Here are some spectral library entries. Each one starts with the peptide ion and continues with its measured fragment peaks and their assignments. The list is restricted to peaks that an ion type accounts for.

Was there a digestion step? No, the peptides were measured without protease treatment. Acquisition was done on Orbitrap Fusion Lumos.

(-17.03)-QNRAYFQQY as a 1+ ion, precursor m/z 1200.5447
101.070	3	imm. Q
120.080	6	imm. F
136.075	6	imm. Y
182.080	5	y1
226.081	5	b2
257.123	6	int. QQ
276.133	9	int. FQ
292.127	7	y2-H2O
310.138	11	y2
354.187	4	a3
382.181	20	b3
404.190	4	int. FQQ
420.186	8	y3-H2O
425.223	7	a4
436.192	100	b4-NH3
438.197	4	y3
453.219	4	b4
510.232	4	int. AYFQ
568.238	7	y4-NH3
588.287	8	a5
599.254	32	b5-NH3
616.280	7	b5
735.354	7	a6
746.324	6	b6-NH3
763.350	6	b6
863.413	9	a7
891.408	11	b7
975.459	9	y7
991.472	24	a8
1019.469	14	b8
1072.479	5	y8-NH3
1182.526	11	p-H2O
1183.513	16	p-NH3
Probability correct: 99%

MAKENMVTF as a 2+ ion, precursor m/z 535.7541
104.053	14	imm. M
120.081	37	imm. F
166.086	81	y1
173.128	9	int. VT-CO
175.090	9	a2
201.123	12	int. VT
203.085	5	b2
249.123	14	y2-H2O
267.133	100	y2
375.132	10	int. ENM
460.221	9	b4
474.201	6	int. ENMV
503.228	8	int. KENM
557.236	7	b5-NH3
574.262	18	b5
677.312	22	a6
688.279	11	b6-NH3
705.305	88	b6
776.379	25	a7
786.363	6	b7-H2O
787.348	16	b7-NH3
804.373	50	b7
850.413	5	y7-H2O
868.423	12	y7
887.409	7	b8-H2O
921.449	5	y8-H2O
939.461	13	y8
Probability correct: 99%

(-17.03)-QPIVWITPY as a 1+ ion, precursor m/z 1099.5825
159.091	21	imm. W
181.097	2	a2
185.164	18	int. IV-CO
209.091	4	b2
213.159	3	int. IV
215.138	7	int. IT
258.159	4	int. VW-CO
272.175	12	int. WI-CO
279.133	23	y2
286.153	14	int. VW
294.180	34	a3
300.169	8	int. WI
322.174	12	b3
380.181	9	y3
383.207	3	int. WIT-H2O
393.248	100	a4
399.240	5	int. IVW
401.217	13	int. WIT
421.243	90	b4
500.285	4	int. VWIT
579.327	10	a5
607.322	79	b5
720.405	8	b6
821.450	5	b7
Probability correct: 99%

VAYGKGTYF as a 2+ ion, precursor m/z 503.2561
120.081	16	imm. F
136.076	32	imm. Y
143.118	45	a2
166.086	21	y1
171.113	29	b2
186.123	11	int. GK
207.112	3	int. AY-CO
235.107	1	int. AY
304.128	4	int. GTY-H2O
322.139	2	int. GTY
329.149	5	y2
344.191	2	int. GKGT
349.186	8	int. YGK
420.222	2	int. AYGK
450.234	3	int. KGTY
576.314	1	b6
597.303	2	y5-H2O
615.312	15	y5
654.322	4	y6-H2O
659.350	4	b7-H2O
672.334	40	y6
677.361	7	b7
812.429	2	a8
817.386	12	y7-H2O
822.413	4	b8-H2O
835.397	100	y7
840.423	5	b8
888.422	8	y8-H2O
906.434	52	y8
Probability correct: 99%

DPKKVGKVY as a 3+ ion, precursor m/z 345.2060
136.075	100	imm. Y
182.081	42	y1
185.092	5	a2
281.149	12	y2
285.191	30	int. KVG
354.249	8	int. PKK
356.265	8	int. KKV
384.259	21	int. VGKV
402.751	5	y7-NH3++
409.242	6	y3
413.285	18	int. KKVG
453.317	13	int. PKKV
466.265	27	y4
565.333	11	y5
638.432	40	int. PKKVGK
693.428	18	y6
821.523	31	y7
901.546	9	y8-NH3
918.573	100	y8
Probability correct: 99%